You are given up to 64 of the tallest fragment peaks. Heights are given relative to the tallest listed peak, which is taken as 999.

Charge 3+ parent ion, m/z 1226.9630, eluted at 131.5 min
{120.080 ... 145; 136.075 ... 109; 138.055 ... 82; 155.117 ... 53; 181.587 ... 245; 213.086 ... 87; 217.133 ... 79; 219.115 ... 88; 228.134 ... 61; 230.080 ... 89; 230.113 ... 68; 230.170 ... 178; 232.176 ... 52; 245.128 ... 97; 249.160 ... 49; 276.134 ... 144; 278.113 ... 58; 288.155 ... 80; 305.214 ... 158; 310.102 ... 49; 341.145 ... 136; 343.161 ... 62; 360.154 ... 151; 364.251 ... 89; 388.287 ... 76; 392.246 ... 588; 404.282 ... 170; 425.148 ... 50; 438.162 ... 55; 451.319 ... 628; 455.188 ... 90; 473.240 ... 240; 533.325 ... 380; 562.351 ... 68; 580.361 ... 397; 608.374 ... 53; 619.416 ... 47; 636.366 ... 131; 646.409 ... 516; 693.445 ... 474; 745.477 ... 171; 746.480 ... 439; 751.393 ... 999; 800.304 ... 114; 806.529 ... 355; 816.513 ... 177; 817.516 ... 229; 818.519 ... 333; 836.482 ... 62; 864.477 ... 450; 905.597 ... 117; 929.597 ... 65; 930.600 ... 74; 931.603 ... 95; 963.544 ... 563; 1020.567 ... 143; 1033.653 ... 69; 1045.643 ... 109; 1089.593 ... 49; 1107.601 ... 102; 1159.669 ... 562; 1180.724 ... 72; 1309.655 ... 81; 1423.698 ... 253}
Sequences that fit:
1) (tmtpro)-SPFDIVGSSDNPDQNTEDYLFQVILEK(tmtpro), 99%
PTMs: a TMTpro tag on the N-terminus and a TMTpro tag on K27
Molecular formula: C152[13C]14H254N34[15N]4O55
Precursor mass error: +2.0 ppm
Intensity explained: 60%
Cleavages seen: 16 of 26
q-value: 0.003
Precursor neutral mass: 3677.867 Da
Residues the ladder does not order: P2-F3, S9-D10, P12-L20
Annotation:
m/z 120.08: immonium F
m/z 136.08: immonium Y
m/z 213.09: int PD
m/z 217.13: int PF-CO
m/z 228.13: int QV
m/z 245.13: int PF
m/z 276.13: int FQ
m/z 305.21: intact tag
m/z 341.15: int PDQ
m/z 360.15: int PFD
m/z 364.25: a1+
m/z 392.25: b1+
m/z 451.32: y1+
m/z 455.19: int NPDQ
m/z 473.24: int PFDI
m/z 562.35: y2-H2O+
m/z 580.36: y2+
m/z 608.37: a3+
m/z 636.37: b3+
m/z 693.45: y3+
m/z 751.39: b4+
m/z 806.53: y4+
m/z 836.48: a5+
m/z 864.48: b5+
m/z 905.60: y5+
m/z 963.54: b6+
m/z 1020.57: b7+
m/z 1033.65: y6+
m/z 1089.59: b8-H2O+
m/z 1107.60: b8+
m/z 1180.72: y7+
m/z 1309.66: b10+
m/z 1423.70: b11+

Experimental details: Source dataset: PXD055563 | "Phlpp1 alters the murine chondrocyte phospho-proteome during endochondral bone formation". The specimen is from Mus musculus. The sample: material: chondrocytes; extract: total protein (unenriched); fraction: 03. The proteins had been digested by trypsin. Tandem mass spectra were obtained on Orbitrap Fusion Lumos.